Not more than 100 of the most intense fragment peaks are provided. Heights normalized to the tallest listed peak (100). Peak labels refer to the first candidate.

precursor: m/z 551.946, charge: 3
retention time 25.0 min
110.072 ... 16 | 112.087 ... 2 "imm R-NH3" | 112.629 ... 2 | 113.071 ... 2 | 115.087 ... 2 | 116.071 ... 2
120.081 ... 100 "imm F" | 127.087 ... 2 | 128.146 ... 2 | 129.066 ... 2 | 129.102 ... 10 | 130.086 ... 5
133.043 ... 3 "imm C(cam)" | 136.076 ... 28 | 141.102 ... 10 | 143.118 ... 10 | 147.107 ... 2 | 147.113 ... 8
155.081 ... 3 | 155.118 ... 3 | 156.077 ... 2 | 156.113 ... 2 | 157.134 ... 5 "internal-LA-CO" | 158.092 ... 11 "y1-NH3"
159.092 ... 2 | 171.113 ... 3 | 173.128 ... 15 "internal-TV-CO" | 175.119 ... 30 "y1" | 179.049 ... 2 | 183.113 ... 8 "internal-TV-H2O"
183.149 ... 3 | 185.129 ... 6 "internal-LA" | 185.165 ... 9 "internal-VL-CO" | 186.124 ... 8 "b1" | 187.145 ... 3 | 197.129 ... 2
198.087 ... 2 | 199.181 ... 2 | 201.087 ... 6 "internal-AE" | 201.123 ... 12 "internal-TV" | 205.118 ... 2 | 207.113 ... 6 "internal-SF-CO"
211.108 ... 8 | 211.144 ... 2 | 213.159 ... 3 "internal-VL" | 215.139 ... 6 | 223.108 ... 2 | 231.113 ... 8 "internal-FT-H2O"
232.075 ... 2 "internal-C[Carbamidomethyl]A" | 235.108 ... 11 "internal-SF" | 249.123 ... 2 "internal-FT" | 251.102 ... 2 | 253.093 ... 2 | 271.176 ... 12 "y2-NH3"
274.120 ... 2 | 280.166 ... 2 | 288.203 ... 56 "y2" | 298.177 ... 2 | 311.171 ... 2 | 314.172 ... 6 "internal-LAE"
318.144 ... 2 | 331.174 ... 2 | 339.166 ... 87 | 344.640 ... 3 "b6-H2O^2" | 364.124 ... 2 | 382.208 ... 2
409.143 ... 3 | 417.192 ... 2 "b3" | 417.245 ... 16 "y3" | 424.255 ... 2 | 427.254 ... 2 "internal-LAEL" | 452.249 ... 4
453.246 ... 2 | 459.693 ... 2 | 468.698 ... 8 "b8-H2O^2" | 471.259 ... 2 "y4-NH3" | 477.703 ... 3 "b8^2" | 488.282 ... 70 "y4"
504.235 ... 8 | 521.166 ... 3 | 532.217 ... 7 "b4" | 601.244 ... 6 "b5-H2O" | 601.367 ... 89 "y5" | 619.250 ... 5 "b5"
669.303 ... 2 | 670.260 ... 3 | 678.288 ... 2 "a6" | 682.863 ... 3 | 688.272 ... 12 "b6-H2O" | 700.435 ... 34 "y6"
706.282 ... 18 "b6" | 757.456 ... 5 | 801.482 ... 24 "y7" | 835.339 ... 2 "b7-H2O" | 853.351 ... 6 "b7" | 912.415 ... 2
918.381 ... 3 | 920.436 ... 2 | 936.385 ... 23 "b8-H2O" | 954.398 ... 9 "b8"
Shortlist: {"[Carbamidomethyl]-KC[Carbamidomethyl]ADSSFTVLAELR": 0.85}
Modified residues: carbamidomethylation on the N-terminus and carbamidomethylation on C2
Elemental formula: C70H116N20O24S
Calculated mass: 1652.8192 Da
Bonds covered: 12 of 13
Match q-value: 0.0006
Protein: Mucin-5B (MUC5B, Q9HC84)
Residues: 454-467
Species: Homo sapiens
Precursor neutral mass: 1652.816 Da
Order not shown by the fragments: C2-A3

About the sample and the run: Material from Homo sapiens was analysed. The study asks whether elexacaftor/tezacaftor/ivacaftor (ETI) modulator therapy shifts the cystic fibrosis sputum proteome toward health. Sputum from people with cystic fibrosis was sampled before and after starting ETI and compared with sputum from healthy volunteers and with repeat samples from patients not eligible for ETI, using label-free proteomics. The sample: material: sputum. Protease: trypsin. The instrument was Q Exactive HF.